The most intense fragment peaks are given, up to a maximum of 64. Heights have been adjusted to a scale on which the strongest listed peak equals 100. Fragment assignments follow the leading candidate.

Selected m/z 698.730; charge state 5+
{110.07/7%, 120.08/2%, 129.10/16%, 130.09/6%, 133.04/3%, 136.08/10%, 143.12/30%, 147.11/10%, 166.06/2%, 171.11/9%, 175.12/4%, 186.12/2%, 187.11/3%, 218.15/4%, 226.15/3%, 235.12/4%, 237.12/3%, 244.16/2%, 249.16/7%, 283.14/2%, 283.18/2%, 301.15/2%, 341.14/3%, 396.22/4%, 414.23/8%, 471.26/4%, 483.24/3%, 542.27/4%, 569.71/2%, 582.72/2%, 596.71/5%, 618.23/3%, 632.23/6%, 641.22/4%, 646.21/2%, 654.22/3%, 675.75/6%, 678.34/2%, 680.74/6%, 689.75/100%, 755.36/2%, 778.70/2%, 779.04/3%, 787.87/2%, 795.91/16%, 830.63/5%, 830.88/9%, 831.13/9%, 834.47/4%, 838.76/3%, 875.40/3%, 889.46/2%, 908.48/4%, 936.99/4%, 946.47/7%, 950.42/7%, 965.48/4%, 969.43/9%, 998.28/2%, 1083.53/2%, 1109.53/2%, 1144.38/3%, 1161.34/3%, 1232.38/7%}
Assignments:
ion	m/z
Imm-H	110.07
Imm-C(cam)	133.04
Imm-Y	136.08
a2	143.12
b2	171.11
y1	175.12
internal GDK	301.15
internal GDKL	414.23
b5	471.26
y9^2+	542.27
y17^3+	678.34
y14^2+	795.91
y7	889.46
y16^2+	936.99
y8	946.47
b17^2+	950.42
y25^3+	969.43
y9	1083.53
Peptide call: AVGDKLPEC(cam)EADDGC(cam)PK(cam)PPEIAHGYVEHSVR
Confidence in the match: unlikely

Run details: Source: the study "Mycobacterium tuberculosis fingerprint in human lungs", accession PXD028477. Species listed for the study: Homo sapiens and Mycobacterium tuberculosis H37Rv. The sample: material: exhaled breath condensate; extract: total protein, trypsin digest. Enzymatic digestion was performed using trypsin. MS used: Q Exactive HF-X.